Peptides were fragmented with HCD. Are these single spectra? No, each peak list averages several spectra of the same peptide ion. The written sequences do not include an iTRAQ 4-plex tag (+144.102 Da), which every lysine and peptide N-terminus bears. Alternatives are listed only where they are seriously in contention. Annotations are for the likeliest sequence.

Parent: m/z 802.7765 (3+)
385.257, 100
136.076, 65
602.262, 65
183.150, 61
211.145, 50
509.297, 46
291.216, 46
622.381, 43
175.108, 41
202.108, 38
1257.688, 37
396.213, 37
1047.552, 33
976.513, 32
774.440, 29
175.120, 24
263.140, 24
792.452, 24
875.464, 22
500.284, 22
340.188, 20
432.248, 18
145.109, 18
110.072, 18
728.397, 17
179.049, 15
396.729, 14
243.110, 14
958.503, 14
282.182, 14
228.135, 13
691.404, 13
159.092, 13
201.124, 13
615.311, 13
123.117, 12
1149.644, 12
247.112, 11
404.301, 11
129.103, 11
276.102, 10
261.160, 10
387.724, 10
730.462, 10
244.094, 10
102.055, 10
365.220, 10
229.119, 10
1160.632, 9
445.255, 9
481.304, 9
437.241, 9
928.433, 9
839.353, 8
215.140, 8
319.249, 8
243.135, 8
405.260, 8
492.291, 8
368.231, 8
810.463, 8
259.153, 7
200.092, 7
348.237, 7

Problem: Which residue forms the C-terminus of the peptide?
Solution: R, that is, arginine.

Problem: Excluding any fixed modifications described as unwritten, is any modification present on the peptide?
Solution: No, none.

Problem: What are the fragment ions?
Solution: 175.12 [y1], 385.26 [y3], 500.28 [y4], 615.31 [y5], 728.40 [y6], 875.46 [y7], 976.51 [y8], 1047.55 [y9], 1160.63 [y10], 1257.69 [y11], 259.15 [b1], 396.21 [b2], 509.30 [b3], 622.38 [b4], 810.46 [b6], 1149.64 [b9], 368.23 [y3-NH3], 958.50 [y8-H2O], 691.40 [b5-H2O], 792.45 [b6-H2O], 396.73 [b6-H2O++], 445.26 [b7-H2O++], 481.30 [a3], 183.15 [int PL-CO], 201.12 [int IS], 211.15 [int PL], 215.14 [int LE-CO], 229.12 [int LD], 243.14 [int LE], 261.16 [int FL], 282.18 [int PLA], 340.19 [int PLE], 437.24 [int PLEP], 102.06 [immonium E], 110.07 [immonium H], 145.11 [whole tag]

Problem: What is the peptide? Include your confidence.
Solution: NHIISTPLEPLATFLDDPLR, 0.99

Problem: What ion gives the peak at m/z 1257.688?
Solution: Identity of m/z 1257.688: y11 - the last 11 residues (PLATFLDDPLR), charge 1+.

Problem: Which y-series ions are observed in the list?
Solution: y1, y3, y4, y5, y6, y7, y8, y9, y10 and y11.

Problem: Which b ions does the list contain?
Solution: b1, b2, b3, b4, b6 and b9.